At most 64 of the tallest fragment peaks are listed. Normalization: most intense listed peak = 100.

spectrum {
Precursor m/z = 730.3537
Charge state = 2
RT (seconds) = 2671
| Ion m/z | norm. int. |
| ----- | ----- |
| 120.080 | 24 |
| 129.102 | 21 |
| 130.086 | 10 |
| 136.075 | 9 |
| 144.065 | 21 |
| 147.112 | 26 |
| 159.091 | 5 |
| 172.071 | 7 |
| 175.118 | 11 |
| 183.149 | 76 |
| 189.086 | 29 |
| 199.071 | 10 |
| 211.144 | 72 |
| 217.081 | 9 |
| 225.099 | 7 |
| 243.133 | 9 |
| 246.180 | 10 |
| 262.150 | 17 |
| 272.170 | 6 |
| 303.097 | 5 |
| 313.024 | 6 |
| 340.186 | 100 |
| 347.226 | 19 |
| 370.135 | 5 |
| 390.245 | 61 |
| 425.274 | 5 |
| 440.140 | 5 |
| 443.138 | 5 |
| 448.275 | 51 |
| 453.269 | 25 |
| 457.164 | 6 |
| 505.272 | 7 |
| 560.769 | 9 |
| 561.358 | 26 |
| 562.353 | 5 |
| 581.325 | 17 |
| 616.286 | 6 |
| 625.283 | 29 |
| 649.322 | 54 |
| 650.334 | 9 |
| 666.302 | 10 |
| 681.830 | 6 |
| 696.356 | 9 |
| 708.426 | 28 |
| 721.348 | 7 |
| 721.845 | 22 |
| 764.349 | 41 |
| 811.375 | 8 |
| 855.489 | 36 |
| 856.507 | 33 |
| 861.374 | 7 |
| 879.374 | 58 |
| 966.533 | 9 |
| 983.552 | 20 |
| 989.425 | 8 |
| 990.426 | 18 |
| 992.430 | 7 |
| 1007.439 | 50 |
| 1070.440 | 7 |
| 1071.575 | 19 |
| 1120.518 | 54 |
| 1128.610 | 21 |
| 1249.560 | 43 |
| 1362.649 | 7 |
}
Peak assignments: y1 147.112, y3 390.245, y4 505.272, y6 649.322, y7 764.349, y8 879.374, y9 1007.439, y10 1120.518, y10 2+ 560.769, y11 1249.560, y11 2+ 625.283, y12 1362.649, y12 2+ 681.830, b2 211.144, b3 340.186, b4 453.269, b5 581.325, b6 696.356, b7 811.375, y1-H2O 129.102, y1-NH3 130.086, y8-H2O 861.374, y9-H2O 989.425, y11-H2O 2+ 616.286, a2 183.149, a4 425.274, p-H2O 2+ 721.348, p-NH3 2+ 721.845, int(LE) 243.133
Proposed peptide: PLELQDDGSDSRK (confident)
Elemental formula: C59H98N18O25; Error: -1.5 ppm; Source protein: Vacuolar protein sorting-associated protein 72 homolog (VPS72, Q15906); Position in protein: 119-131

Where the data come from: Source organism: Homo sapiens. Ions fragmented via HCD.